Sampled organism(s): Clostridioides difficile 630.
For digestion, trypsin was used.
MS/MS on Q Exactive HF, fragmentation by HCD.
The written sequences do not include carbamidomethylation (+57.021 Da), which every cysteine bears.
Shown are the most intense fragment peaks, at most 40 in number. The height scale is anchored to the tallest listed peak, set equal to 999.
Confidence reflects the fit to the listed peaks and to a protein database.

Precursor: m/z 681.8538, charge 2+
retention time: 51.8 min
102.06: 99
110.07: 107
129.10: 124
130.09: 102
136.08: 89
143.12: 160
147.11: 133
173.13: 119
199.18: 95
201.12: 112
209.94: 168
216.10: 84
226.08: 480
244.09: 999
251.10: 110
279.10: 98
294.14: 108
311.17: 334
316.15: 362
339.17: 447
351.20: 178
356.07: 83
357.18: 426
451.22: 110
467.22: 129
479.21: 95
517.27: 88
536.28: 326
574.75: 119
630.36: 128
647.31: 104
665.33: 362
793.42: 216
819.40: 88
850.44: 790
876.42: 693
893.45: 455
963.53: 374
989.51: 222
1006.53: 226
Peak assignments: y1+ (147.11), y3+ (351.20), y5+ (536.28), y6+ (665.33), y8+ (893.45), y9+ (1006.53), b2+ (244.09), b3+ (357.18), y1-H2O+ (129.10), y1-NH3+ (130.09), y6-H2O+ (647.31), y7-NH3+ (819.40), y8-NH3+ (876.42), y9-NH3+ (989.51), b2-H2O+ (226.08), b3-H2O+ (339.17), a1+ (102.06), a2+ (216.10)
Leading candidate: ENLLGK[Carbamyl]EGQGFK (probable, 85%)
Modifications: carbamylation on K6
Elemental formula: C59H95N17O20
Mass error: -0.6 ppm
Share of listed intensity explained: 58%
Cleavages seen: 7 of 11
Residues whose order the peaks leave open: E1-N2, G5-K6, G8-Q9, G10-F11